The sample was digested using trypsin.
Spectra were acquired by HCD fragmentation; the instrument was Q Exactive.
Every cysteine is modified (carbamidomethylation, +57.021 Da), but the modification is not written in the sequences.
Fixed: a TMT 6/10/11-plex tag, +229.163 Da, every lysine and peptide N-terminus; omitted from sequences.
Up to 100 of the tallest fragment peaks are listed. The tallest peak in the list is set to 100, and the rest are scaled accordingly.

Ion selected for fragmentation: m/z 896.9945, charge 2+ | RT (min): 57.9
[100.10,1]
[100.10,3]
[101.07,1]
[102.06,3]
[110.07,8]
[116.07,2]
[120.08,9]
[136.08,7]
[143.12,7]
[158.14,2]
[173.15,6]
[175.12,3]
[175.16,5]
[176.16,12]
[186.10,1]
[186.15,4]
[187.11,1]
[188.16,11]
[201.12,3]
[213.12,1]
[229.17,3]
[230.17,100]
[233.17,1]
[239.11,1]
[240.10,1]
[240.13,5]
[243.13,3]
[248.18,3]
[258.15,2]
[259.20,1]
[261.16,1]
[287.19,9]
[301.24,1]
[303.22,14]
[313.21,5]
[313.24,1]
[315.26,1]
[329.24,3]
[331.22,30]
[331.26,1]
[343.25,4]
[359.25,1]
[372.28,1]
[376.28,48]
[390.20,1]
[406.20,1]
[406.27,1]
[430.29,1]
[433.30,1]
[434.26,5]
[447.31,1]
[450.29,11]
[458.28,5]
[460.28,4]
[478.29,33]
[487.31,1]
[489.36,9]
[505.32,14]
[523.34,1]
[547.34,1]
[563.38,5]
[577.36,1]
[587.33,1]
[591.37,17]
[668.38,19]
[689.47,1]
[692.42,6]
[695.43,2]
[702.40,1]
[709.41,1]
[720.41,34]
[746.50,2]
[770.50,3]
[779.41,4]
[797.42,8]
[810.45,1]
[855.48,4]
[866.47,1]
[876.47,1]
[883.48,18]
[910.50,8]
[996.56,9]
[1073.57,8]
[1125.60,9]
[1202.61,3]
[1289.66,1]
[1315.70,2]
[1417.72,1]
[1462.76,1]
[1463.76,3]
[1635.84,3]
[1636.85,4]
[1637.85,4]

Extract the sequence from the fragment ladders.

Taking the precursor at m/z 896.9945 with its charge of 2+, we get a neutral mass of 1791.974 Da.

Reading the y ions from the C-terminus, with water plus a proton (19.018) as the start:
y1 376.28: +357.26 = K(+229.16)
y2 505.32: +129.04 = E
y3 668.38: +163.06 = Y
y4 797.42: +129.04 = E
y5 910.50: +113.08 = L/I
y6 1073.57: +163.07 = Y
y7 1202.61: +129.04 = E
y8 1315.70: +113.09 = L/I
y9 1462.76: +147.06 = F
Going from the last y ion to the whole peptide (MH+): 330.22 = T with the terminal +229.16

b ladder (N-terminus first), start = proton (1.007):
b1 331.22: +330.21 = T with the terminal +229.16
b2 478.29: +147.07 = F
b3 591.37: +113.08 = L/I
b4 720.41: +129.04 = E
b5 883.48: +163.07 = Y
b6 996.56: +113.08 = L/I
b7 1125.60: +129.04 = E
b9 1417.72: +292.12 = a gap that fits E + Y (order open)
Last b ion to MH+ minus water: 357.25 = K(+229.16)

The spectrum is assigned to TFLEYLEYEK, calculated mass 1791.970 Da. Telling L from I takes more than these masses.

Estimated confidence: high, 99%
Assignments: 376.28 is y1+, 505.32 is y2+, 668.38 is y3+, 797.42 is y4+, 910.50 is y5+, 1073.57 is y6+, 1202.61 is y7+, 1315.70 is y8+, 1462.76 is y9+, 331.22 is b1+, 478.29 is b2+, 591.37 is b3+, 720.41 is b4+, 883.48 is b5+, 996.56 is b6+, 1125.60 is b7+, 1417.72 is b9+, 359.25 is y1-NH3+, 487.31 is y2-H2O+, 779.41 is y4-H2O+, 460.28 is b2-H2O+, 702.40 is b4-H2O+, 303.22 is a1+, 450.29 is a2+, 563.38 is a3+, 692.42 is a4+, 855.48 is a5+, 233.17 is FL-CO internal, 243.13 is LE internal, 261.16 is FL internal, 390.20 is FLE internal, 406.20 is LEY internal, 102.06 is Imm-E, 120.08 is Imm-F, 136.08 is Imm-Y, 230.17 is cleaved tag